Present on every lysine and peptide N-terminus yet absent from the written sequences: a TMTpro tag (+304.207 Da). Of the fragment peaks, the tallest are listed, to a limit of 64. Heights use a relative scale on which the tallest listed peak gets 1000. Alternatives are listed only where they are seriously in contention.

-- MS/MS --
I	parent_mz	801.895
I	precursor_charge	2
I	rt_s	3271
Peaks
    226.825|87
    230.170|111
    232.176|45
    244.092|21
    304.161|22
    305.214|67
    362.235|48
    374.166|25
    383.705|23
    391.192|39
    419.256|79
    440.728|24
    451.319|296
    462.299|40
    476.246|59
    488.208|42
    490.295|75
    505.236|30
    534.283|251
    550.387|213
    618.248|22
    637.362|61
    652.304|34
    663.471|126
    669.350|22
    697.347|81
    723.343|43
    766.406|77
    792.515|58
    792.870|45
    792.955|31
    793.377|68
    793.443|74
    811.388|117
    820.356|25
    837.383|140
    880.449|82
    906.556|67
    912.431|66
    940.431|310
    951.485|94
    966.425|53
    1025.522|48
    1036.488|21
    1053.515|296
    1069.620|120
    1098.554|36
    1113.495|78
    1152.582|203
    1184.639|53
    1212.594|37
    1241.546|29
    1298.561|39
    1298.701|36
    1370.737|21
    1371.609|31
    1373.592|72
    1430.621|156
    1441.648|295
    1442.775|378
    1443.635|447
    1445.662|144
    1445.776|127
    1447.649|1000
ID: GQFENAFNSER
Estimated confidence: 0.99
Lower-ranked matches: nothing close
Modifications: only the fixed ones
Cleavages seen: 9 of 10
Observed mass: 1601.775 Da
Fragment assignments:
304.161	y(2)
391.192	y(3)
505.236	y(4)
652.304	y(5)
723.343	y(6)
837.383	y(7)
966.425	y(8)
1113.495	y(9)
1241.546	y(10)
362.235	b(1)
490.295	b(2)
637.362	b(3)
766.406	b(4)
880.449	b(5)
951.485	b(6)
1098.554	b(7)
1212.594	b(8)
374.166	y(3)-NH3
488.208	y(4)-NH3
820.356	y(7)-NH3
462.299	a(2)
793.377	parent-NH3++
305.214	whole tag

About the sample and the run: Proteins were subjected to digestion with trypsin. Which instrument? Orbitrap Fusion Lumos.